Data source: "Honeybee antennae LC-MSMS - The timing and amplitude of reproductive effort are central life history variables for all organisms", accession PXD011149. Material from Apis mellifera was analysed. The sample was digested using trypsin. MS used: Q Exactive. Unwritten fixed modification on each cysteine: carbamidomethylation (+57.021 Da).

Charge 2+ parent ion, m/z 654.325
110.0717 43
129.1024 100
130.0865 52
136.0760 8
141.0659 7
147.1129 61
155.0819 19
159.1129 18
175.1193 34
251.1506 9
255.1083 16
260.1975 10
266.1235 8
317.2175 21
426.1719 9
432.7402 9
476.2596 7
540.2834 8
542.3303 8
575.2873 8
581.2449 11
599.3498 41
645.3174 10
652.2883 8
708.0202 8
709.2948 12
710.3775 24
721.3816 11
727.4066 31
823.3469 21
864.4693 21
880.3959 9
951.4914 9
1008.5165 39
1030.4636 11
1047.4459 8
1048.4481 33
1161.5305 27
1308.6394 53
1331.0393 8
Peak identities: 147.1129: y1 +K; 260.1975: y2 +L; 317.2175: y3 +G; 542.3303: y6 +GPA; 599.3498: y7 +G; 727.4066: y8 +Q; 864.4693: y9 +H; 432.7402: y9++; 951.4914: y10 +S; 476.2596: y10++; 1008.5165: y11 +G; 540.2834: y12++ +A; 581.2449: b8; 709.2948: b9 +Q; 823.3469: b11 +GG; 1048.4481: b14 +PAG; 1161.5305: b15 +L; 129.1024: y1-H2O; 130.0865: y1-NH3; 710.3775: y8-NH3; 426.1719: b7-H2O; 1030.4636: b14-H2O; 645.3174: prec-H2O++; 155.0819: int. GP; 266.1235: int. HQ; 110.0717: imm H
ID: GGGGAGSHQGGPAGLK
Certainty: very high, 99%
PTMs: none; Theoretical neutral mass: 1306.6378 Da; Explained intensity: 76%; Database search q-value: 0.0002; Observed mass: 1306.635 Da; Order not fixed by the main ion series: P12-A13